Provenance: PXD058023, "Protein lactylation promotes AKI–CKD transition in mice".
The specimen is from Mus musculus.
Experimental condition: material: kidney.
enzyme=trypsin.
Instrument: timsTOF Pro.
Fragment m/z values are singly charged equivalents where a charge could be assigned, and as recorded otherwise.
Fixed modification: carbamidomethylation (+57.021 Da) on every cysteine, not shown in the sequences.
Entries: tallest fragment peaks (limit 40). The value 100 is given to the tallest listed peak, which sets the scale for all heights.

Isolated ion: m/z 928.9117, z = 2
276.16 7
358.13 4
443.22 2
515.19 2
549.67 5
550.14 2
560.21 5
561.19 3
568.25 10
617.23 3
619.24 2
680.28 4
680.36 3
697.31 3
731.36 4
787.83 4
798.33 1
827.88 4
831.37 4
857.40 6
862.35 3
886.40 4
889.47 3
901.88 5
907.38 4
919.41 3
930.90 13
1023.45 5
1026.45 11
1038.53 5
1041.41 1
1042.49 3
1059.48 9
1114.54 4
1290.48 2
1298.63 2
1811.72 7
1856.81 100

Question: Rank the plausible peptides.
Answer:
  AMNDQGK[hydroxyisobutyryl]EVTEFCNK, probable

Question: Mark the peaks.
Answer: 560.21 b5; 568.25 y4; 617.23 b6; 680.28 y5-NH3; 697.31 y5; 827.88 y13(2+); 831.37 b7; 1026.45 y8; 1059.48 b9; 1856.81 precursor